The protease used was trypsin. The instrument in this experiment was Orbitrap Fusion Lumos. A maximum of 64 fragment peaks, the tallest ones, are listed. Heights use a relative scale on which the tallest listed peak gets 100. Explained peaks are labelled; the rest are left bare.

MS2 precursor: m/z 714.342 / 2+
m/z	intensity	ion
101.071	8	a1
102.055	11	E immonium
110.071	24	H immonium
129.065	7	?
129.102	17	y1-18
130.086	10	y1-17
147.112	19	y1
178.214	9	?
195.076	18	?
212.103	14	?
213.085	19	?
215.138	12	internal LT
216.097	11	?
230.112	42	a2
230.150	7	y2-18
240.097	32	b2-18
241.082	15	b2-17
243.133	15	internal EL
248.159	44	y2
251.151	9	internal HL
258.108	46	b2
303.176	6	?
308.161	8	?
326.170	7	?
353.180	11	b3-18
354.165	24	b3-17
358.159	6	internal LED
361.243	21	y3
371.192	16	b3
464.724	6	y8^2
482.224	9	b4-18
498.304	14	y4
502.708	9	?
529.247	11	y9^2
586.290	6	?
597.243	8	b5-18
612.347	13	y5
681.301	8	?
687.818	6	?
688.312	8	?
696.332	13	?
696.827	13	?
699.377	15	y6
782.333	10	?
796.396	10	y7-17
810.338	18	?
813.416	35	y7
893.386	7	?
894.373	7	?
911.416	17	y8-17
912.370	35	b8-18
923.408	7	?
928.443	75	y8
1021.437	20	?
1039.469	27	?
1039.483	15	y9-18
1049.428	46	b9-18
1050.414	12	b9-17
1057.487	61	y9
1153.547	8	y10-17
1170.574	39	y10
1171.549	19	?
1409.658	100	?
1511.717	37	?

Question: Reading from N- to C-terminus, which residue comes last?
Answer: Lysine, i.e. K.

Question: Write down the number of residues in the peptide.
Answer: Peptide length = 12 residues.

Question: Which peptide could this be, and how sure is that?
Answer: QELEDNSNHLTK
Match probability: 0.99
Other contenders: none

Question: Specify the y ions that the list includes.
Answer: y1, y2, y3, y4, y5, y6, y7, y8, y9 and y10.

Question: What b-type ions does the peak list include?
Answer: b2 and b3.

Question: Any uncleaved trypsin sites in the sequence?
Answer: Missed cleavages: none.